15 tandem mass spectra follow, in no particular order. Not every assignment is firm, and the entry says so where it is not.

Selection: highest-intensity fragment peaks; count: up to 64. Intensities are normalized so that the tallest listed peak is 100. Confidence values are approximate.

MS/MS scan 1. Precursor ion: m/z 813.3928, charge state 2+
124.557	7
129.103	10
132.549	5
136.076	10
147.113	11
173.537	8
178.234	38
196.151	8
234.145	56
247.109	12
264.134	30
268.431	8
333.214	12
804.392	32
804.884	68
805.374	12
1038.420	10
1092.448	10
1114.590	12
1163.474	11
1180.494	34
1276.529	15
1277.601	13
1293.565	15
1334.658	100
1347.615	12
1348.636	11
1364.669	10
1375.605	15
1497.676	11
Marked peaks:
147.113 → y1
234.145 → y2
333.214 → y3
1114.590 → y10
1334.658 → y12
1038.420 → b8
1180.494 → b10
1293.565 → b11
129.103 → y1-H2O
1163.474 → b10-NH3
1375.605 → b12-NH3
264.134 → a2
804.392 → precursor-H2O++
804.884 → precursor-NH3++
136.076 → Imm-Y
Top hit: QYGYEDFIAALVSK, carrying a sodium ion in place of a proton (+21.982 Da) at an undetermined site
Certainty: 90%

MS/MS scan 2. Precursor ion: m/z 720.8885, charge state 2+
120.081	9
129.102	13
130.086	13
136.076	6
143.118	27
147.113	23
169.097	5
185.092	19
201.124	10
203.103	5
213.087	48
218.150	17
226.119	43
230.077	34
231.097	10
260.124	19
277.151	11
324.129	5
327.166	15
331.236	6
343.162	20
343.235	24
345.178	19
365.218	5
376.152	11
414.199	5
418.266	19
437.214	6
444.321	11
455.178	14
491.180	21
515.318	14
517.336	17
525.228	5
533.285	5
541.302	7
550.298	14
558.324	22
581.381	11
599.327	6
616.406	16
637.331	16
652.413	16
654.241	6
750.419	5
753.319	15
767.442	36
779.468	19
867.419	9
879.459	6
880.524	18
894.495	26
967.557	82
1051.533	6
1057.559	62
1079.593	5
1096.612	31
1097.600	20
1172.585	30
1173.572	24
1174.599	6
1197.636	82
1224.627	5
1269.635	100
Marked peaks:
147.113 → y1
218.150 → y2
331.236 → y3
444.321 → y4
581.381 → y5
652.413 → y6
767.442 → y7
880.524 → y8
967.557 → y9
1096.612 → y10
1197.636 → y11
599.327 → y11++
345.178 → b4
129.102 → y1-H2O
130.086 → y1-NH3
201.124 → y2-NH3
750.419 → y7-NH3
1079.593 → y10-NH3
226.119 → b3-H2O
327.166 → b4-H2O
324.129 → internal-DAH
437.214 → internal-IDAH
Top hit: GSVTESIDAHLLAK
Certainty: 99%
Precursor mass error: +0.3 ppm

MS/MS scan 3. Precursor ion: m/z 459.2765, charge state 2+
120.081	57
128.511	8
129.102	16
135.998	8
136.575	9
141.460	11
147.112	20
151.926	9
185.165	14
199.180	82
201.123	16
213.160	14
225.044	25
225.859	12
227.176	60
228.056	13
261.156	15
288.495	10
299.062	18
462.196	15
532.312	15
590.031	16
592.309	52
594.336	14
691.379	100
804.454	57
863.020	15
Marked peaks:
147.112 → y1
261.156 → y2
592.309 → y4
691.379 → y5
804.454 → y6
227.176 → b2
129.102 → y1-H2O
462.196 → y3-NH3
199.180 → a2
185.165 → internal-LV-CO
213.160 → internal-LV
Top hit: ILVLW[Dioxidation]NK
Certainty: 80%

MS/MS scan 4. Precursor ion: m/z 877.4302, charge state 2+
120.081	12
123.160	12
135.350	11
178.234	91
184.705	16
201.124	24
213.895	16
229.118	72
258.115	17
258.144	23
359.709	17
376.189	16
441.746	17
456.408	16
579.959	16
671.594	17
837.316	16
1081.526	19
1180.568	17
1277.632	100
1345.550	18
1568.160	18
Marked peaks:
1081.526 → y9
1180.568 → y10
1277.632 → y11
229.118 → b2
376.189 → b3
258.144 → y2-H2O
201.124 → a2
120.081 → Imm-F
Top hit: VEFTPVVEEN[Deamidated]SVFEK
Certainty: 80%

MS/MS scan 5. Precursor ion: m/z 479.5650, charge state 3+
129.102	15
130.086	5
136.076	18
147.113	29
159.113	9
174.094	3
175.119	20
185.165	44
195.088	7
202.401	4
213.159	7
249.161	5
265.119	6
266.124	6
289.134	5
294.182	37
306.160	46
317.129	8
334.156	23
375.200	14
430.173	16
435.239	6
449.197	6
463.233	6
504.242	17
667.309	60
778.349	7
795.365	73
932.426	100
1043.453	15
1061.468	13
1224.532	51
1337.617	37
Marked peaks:
175.119 → y1
375.200 → y3
504.242 → y4
667.309 → y5
334.156 → y5++
795.365 → y6
932.426 → y7
1061.468 → y8
1224.532 → y9
1337.617 → y10
213.159 → b2
1043.453 → y8-H2O
185.165 → a2
266.124 → internal-HQ
430.173 → internal-YEH
136.076 → Imm-Y
Top hit: VLYEHQYEAER
Certainty: 99%
Precursor mass error: -0.0 ppm

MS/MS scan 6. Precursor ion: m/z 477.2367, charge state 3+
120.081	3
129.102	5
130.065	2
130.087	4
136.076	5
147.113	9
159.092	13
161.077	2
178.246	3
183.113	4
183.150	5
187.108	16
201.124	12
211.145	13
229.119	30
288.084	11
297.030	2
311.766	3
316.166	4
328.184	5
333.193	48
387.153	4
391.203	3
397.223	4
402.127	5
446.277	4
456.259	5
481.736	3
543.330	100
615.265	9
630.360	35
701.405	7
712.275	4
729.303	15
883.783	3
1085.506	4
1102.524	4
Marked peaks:
147.113 → y1
333.193 → y2
446.277 → y3
543.330 → y4
630.360 → y5
701.405 → y6
1102.524 → y10
229.119 → b2
328.184 → b3
615.265 → b6
729.303 → b7
129.102 → y1-H2O
130.087 → y1-NH3
316.166 → y2-NH3
1085.506 → y10-NH3
712.275 → b7-NH3
201.124 → a2
183.150 → internal-PL-CO
211.145 → internal-PL
288.084 → internal-N[Deamidated]GD
387.153 → internal-DVN[Deamidated]G
397.223 → internal-PLW
402.127 → internal-N[Deamidated]GDN
159.092 → Imm-W
Top hit: IDVN[Deamidated]GDNASPLWK
Certainty: 90%
Precursor mass error: -0.2 ppm

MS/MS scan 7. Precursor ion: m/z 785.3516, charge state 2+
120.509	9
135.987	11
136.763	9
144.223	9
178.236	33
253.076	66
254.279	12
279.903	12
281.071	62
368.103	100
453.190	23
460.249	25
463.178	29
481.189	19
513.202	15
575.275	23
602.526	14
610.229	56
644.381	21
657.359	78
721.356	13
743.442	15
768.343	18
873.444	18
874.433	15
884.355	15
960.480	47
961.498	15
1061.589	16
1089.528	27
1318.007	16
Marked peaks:
460.249 → y4
575.275 → y5
873.444 → y8
960.480 → y9
1089.528 → y10
281.071 → b2
368.103 → b3
481.189 → b4
610.229 → b5
463.178 → b4-H2O
253.076 → a2
453.190 → a4
Top hit: C[Pyro-carbamidomethyl]HSLESANIDANQK
Certainty: 75%

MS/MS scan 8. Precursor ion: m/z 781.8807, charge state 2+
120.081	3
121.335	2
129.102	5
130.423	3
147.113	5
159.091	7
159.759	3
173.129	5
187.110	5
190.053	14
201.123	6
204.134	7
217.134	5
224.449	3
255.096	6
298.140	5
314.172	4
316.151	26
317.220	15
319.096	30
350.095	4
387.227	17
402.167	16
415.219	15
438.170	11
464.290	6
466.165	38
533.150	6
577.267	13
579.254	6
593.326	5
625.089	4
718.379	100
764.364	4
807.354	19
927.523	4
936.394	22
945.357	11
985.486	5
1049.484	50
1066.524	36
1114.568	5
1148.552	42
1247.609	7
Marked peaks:
147.113 → y1
577.267 → y5
807.354 → y7
936.394 → y8
1049.484 → y9
1148.552 → y10
1247.609 → y11
201.123 → b2
316.151 → b3
415.219 → b4
129.102 → y1-H2O
298.140 → b3-H2O
173.129 → a2
387.227 → a4
314.172 → internal-DVV
120.081 → Imm-F
Top hit: VTDVVLETEFD[Dehydrated]GEK
Certainty: 60%
Other candidates: VTDVVLETEFDGE[Dehydrated]K (25%)
The site of the modification is ambiguous.

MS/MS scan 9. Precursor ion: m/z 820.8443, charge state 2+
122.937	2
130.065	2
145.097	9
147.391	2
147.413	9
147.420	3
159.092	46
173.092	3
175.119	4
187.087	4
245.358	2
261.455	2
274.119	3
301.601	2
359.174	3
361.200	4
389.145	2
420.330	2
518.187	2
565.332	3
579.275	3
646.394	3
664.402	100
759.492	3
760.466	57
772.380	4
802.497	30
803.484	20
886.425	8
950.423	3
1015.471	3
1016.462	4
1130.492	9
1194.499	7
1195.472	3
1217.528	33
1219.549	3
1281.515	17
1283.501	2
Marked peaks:
175.119 → y1
361.200 → y2
579.275 → y4
950.423 → y7
1194.499 → y9
1281.515 → y10
173.092 → b2
359.174 → b3
772.380 → y6-CH4SO
886.425 → y7-CH4SO
1015.471 → y8-CH4SO
1130.492 → y9-CH4SO
1217.528 → y10-CH4SO
145.097 → a2
389.145 → internal-WSD
518.187 → internal-WSDE
159.092 → Imm-W
Top hit: TAWSDENEQAM[Oxidation]WR isolated at M+1
Certainty: 85%

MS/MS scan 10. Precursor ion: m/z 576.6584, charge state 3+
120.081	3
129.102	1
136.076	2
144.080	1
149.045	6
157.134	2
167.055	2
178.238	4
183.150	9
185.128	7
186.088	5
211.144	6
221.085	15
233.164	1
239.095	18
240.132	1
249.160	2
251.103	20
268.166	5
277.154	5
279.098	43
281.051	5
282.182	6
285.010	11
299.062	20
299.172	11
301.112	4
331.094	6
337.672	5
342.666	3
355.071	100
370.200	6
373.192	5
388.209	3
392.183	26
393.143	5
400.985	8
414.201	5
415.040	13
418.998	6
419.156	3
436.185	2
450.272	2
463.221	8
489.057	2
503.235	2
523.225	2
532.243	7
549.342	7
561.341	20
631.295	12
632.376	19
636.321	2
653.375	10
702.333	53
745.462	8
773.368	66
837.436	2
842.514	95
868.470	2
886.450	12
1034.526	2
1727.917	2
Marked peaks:
561.341 → y5
632.376 → y6
745.462 → y7
842.514 → y8
549.342 → y11++
388.209 → b3
503.235 → b4
631.295 → b5
702.333 → b6
773.368 → b7
886.450 → b8
129.102 → y1-H2O
277.154 → y2-NH3
370.200 → b3-H2O
342.666 → b6-H2O++
157.134 → internal-AI-CO
183.150 → internal-IP-CO
185.128 → internal-AI
211.144 → internal-IP
240.132 → internal-APA
268.166 → internal-PAV
282.182 → internal-AIP
450.272 → internal-PLAPA
120.081 → Imm-F
Top hit: HLHN[Deamidated]QAAIPLAPAVFK
Certainty: 98%
Precursor mass error: +0.9 ppm

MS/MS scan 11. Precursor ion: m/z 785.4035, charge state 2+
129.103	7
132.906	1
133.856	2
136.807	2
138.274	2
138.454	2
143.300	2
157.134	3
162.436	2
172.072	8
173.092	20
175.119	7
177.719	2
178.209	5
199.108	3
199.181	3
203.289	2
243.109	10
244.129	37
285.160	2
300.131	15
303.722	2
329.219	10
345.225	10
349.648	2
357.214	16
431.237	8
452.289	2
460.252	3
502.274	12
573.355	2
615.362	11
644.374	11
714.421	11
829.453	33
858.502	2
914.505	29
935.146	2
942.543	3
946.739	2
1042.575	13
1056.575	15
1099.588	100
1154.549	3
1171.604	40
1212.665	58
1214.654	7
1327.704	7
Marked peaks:
175.119 → y1
431.237 → y4
502.274 → y5
615.362 → y6
714.421 → y7
829.453 → y8
942.543 → y9
1056.575 → y10
1171.604 → y11
1327.704 → y13
172.072 → b2
243.109 → b3
300.131 → b4
Top hit: [Carbamyl]-AGAGVDNIDVIAAGQR
Certainty: 85%
Precursor mass error: +1.1 ppm

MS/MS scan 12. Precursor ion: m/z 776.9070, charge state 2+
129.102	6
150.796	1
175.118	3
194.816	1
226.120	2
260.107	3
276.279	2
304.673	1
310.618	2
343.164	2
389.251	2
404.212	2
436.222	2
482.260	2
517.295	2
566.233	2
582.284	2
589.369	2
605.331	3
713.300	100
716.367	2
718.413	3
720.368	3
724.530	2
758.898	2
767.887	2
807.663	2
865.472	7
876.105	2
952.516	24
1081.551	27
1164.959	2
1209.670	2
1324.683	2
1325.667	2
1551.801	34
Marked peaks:
175.118 → y1
389.251 → y3
589.369 → y5
718.413 → y6
865.472 → y7
952.516 → y8
1081.551 → y9
1209.670 → y10
605.331 → y10++
1324.683 → y11
343.164 → b3
582.284 → b10++
767.887 → precursor-NH3++
1551.801 → precursor
Top hit: INDKESFEVTTLR isolated at M+1
Certainty: 99%

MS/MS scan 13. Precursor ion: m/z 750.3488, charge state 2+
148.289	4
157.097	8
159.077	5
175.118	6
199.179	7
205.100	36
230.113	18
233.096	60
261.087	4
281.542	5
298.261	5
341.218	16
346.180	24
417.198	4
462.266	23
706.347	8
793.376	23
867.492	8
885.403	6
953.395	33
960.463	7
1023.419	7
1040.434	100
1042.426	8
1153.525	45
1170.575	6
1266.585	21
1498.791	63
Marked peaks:
175.118 → y1
462.266 → y4
706.347 → y6
793.376 → y7
953.395 → y8
1040.434 → y9
1153.525 → y10
1266.585 → y11
233.096 → b2
346.180 → b3
1023.419 → y9-NH3
205.100 → a2
Top hit: TMLLSC[Carbamidomethyl]SEDSTVR isolated at M+1
Certainty: 99%

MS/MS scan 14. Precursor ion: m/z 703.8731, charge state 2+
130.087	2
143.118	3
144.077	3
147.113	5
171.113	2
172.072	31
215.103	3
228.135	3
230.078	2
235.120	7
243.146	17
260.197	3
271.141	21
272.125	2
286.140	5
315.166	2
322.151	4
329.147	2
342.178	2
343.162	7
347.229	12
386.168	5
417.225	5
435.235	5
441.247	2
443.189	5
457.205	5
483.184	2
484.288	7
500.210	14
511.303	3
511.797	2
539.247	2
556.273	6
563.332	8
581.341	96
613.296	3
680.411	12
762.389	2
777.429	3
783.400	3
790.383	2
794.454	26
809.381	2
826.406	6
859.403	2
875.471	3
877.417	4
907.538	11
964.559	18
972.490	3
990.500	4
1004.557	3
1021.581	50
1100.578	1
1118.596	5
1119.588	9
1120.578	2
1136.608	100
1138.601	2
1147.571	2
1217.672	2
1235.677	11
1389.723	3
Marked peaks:
147.113 → y1
260.197 → y2
347.229 → y3
484.288 → y4
581.341 → y5
680.411 → y6
794.454 → y7
907.538 → y8
964.559 → y9
1021.581 → y10
1136.608 → y11
1235.677 → y12
172.072 → b2
271.141 → b3
386.168 → b4
443.189 → b5
500.210 → b6
613.296 → b7
826.406 → b9
130.087 → y1-NH3
563.332 → y5-H2O
777.429 → y7-NH3
1004.557 → y10-NH3
1118.596 → y11-H2O
1119.588 → y11-NH3
1217.672 → y12-H2O
809.381 → b9-NH3
144.077 → a2
243.146 → a3
143.118 → internal-AV-CO
171.113 → internal-AV
215.103 → internal-VD
228.135 → internal-LN
230.078 → internal-DGG
235.120 → internal-PH
272.125 → internal-VDG
286.140 → internal-AVD
322.151 → internal-PHS
329.147 → internal-VDGG
342.178 → internal-GGLN
343.162 → internal-AVDG
435.235 → internal-PHSI
Top hit: [Carbamyl]-GAVDGGLNVPHSIK
Certainty: 90%
Precursor mass error: +0.2 ppm

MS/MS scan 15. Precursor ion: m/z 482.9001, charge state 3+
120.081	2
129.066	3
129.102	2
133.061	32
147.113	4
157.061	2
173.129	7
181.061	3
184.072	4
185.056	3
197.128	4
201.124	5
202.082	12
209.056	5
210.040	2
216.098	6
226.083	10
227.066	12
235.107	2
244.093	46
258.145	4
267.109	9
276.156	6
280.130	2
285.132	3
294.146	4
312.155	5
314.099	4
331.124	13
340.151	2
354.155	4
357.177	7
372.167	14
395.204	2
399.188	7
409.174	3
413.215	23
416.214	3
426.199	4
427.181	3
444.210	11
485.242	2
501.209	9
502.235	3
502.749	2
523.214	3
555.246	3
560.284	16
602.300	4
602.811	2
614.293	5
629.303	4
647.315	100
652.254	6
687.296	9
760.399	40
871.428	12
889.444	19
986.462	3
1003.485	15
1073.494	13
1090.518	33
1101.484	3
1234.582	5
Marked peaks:
147.113 → y1
276.156 → y2
413.215 → y3
560.284 → y4
647.315 → y5
760.399 → y6
889.444 → y7
1003.485 → y8
1090.518 → y9
602.300 → y10++
244.093 → b2
357.177 → b3
444.210 → b4
687.296 → b6
129.102 → y1-H2O
258.145 → y2-H2O
395.204 → y3-H2O
629.303 → y5-H2O
871.428 → y7-H2O
986.462 → y8-NH3
1073.494 → y9-NH3
226.083 → b2-H2O
227.066 → b2-NH3
340.151 → b3-NH3
426.199 → b4-H2O
427.181 → b4-NH3
216.098 → a2
416.214 → a4
173.129 → internal-LS-CO
184.072 → internal-SN-H2O
201.124 → internal-LS
202.082 → internal-SN
235.107 → internal-SF
267.109 → internal-HE
331.124 → internal-SNE
354.155 → internal-SFH-H2O
372.167 → internal-SFH
501.209 → internal-SFHE
120.081 → Imm-F
Top hit: N[Deamidated]QLSNEISFHEK
Certainty: 90%
Other candidates: NQ[Deamidated]LSNEISFHEK (5%)
The site of the modification is ambiguous.
Precursor mass error: -0.1 ppm

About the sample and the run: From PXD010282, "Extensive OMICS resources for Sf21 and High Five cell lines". Organisms in this study: Spodoptera frugiperda and Trichoplusia ni. Proteolysis: trypsin. The peak lists were processed by MaxQuant, which moves fragments of known charge to their 1+ m/z.